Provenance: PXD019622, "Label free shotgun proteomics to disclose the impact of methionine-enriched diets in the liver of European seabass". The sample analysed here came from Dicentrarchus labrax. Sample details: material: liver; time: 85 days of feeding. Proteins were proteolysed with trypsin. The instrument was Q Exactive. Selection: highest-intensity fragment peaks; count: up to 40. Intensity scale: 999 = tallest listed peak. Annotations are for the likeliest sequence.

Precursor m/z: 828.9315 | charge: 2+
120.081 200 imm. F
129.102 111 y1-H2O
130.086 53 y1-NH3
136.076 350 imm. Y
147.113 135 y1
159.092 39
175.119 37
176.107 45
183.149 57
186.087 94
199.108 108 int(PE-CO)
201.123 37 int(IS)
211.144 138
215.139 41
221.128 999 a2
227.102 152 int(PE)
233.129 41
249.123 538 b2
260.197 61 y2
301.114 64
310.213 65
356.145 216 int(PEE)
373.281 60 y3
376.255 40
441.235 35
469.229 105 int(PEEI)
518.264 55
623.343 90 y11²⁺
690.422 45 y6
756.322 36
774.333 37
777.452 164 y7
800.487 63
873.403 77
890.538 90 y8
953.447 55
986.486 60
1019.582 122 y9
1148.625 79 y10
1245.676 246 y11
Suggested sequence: TFYPEEISSMVLLK (50%) or TFYPEEISSMVLIK (50%)
I/L variants: identical fragment masses.
Precursor neutral mass: 1655.848 Da